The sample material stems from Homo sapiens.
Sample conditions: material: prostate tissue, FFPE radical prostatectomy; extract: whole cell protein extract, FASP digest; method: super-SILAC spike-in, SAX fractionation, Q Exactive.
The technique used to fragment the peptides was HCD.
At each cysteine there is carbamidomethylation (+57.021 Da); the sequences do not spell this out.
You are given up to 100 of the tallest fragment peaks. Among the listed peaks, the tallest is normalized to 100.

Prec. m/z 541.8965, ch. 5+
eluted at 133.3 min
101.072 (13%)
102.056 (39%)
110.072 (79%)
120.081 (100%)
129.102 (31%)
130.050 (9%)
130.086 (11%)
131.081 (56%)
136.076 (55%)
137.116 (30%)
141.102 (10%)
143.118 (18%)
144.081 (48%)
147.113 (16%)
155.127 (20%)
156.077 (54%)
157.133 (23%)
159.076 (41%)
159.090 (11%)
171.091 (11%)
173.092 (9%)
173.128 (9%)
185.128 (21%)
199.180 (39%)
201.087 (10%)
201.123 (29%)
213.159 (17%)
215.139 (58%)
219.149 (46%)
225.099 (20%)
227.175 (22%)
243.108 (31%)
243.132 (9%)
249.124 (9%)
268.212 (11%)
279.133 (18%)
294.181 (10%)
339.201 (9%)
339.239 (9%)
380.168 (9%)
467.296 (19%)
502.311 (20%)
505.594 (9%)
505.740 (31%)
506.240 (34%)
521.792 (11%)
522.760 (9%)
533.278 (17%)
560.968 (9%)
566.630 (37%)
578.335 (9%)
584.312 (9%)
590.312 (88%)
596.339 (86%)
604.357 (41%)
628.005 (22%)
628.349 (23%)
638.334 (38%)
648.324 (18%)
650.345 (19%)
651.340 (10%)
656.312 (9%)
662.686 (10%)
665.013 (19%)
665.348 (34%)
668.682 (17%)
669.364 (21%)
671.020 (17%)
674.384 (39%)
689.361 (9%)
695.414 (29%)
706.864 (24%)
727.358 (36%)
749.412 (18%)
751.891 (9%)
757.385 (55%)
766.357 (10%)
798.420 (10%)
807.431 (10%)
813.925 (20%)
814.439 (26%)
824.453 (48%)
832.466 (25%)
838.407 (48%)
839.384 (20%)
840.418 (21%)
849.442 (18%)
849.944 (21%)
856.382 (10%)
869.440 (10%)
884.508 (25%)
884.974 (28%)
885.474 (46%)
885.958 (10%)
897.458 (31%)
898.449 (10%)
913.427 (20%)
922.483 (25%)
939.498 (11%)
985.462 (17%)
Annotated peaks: 156.077 -> y1, 243.108 -> y2, 380.168 -> y3, 656.312 -> y5, 727.358 -> y6, 897.458 -> y8, 638.334 -> y12(2+), 706.864 -> y13(2+), 757.385 -> y14(2+), 813.925 -> y15(2+), 849.442 -> y16(2+), 566.630 -> y16(3+), 884.974 -> y17(2+), 590.312 -> y17(3+), 628.005 -> y18(3+), 671.020 -> y19(3+), 339.239 -> b3, 467.296 -> b4, 596.339 -> b5, 695.414 -> b6, 824.453 -> b7, 225.099 -> y2-H2O, 578.335 -> b5-H2O, 339.201 -> b6-H2O(2+), 807.431 -> b7-NH3, 101.072 -> Imm-Q, 102.056 -> Imm-E, 110.072 -> Imm-H, 136.076 -> Imm-Y, 849.944 -> y16(2+) isotope, 885.474 -> y17(2+) isotope
Proposed sequence: KPLQEVEIAAITHGALHGLAYLHSH [0.99]
Formula: C123H193N35O34
Calculated monoisotopic mass: 2704.4449 Da
Precursor mass error: +0.4 ppm
Explained intensity: 40%
Species: Homo sapiens
Observed mass: 2704.446 Da
Residues whose order the peaks leave open: K1-L3, G14-H17, G18-L19, Y21-L22